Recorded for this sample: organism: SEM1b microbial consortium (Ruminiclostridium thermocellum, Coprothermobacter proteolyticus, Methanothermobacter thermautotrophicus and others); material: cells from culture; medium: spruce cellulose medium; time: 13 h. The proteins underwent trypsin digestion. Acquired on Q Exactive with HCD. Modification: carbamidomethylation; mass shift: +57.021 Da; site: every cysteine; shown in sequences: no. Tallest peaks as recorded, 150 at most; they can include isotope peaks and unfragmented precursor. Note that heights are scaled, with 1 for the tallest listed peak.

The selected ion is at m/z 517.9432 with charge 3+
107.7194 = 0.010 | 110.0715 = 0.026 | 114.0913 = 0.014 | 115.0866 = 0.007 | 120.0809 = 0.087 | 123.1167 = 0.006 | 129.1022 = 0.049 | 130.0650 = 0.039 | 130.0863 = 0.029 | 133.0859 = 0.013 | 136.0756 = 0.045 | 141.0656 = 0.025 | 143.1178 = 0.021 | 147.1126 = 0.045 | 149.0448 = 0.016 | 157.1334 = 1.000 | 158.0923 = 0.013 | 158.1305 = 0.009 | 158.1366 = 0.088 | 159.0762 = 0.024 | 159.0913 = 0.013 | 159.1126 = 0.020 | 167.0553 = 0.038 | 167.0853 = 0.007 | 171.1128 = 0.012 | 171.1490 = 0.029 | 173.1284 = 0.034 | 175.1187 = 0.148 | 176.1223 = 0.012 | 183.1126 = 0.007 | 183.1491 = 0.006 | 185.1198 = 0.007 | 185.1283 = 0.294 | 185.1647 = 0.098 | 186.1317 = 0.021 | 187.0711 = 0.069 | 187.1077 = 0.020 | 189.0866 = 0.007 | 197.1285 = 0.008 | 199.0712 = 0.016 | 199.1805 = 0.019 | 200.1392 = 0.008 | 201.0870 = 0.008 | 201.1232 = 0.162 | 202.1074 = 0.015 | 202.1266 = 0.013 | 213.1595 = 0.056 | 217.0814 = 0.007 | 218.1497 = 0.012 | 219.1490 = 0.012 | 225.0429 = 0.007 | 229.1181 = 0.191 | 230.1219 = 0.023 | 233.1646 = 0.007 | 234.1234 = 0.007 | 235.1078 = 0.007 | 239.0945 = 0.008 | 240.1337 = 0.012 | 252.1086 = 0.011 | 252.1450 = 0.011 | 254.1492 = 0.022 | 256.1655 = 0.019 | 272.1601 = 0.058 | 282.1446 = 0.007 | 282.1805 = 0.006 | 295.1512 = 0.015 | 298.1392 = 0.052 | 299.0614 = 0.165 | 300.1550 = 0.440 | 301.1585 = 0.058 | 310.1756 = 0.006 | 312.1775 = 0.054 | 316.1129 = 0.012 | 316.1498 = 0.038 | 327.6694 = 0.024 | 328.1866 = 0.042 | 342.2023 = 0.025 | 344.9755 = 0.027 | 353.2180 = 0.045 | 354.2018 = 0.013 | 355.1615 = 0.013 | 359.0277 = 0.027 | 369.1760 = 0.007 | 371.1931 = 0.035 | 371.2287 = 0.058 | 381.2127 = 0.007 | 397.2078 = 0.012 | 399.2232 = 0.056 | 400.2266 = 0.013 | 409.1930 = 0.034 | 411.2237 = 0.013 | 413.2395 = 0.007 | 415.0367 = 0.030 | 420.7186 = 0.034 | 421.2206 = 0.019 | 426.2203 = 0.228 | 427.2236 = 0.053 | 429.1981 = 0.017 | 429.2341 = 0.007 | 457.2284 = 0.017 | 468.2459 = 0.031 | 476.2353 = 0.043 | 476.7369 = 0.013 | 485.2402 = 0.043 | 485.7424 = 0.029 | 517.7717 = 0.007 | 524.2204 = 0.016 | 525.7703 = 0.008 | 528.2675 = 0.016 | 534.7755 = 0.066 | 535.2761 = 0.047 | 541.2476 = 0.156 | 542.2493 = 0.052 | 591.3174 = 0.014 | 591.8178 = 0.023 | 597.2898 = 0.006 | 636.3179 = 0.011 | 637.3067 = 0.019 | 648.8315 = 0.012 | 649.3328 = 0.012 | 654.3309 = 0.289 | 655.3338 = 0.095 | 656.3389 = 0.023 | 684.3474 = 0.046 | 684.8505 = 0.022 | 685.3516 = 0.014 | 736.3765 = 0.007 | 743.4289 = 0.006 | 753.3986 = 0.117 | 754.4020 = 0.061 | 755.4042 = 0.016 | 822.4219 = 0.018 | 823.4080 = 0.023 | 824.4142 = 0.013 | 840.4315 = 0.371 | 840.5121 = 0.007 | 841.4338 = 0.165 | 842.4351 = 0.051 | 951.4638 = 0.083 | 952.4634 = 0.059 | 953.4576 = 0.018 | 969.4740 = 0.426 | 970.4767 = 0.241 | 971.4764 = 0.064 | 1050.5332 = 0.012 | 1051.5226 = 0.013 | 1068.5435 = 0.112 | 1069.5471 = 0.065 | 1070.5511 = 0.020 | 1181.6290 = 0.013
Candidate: unknown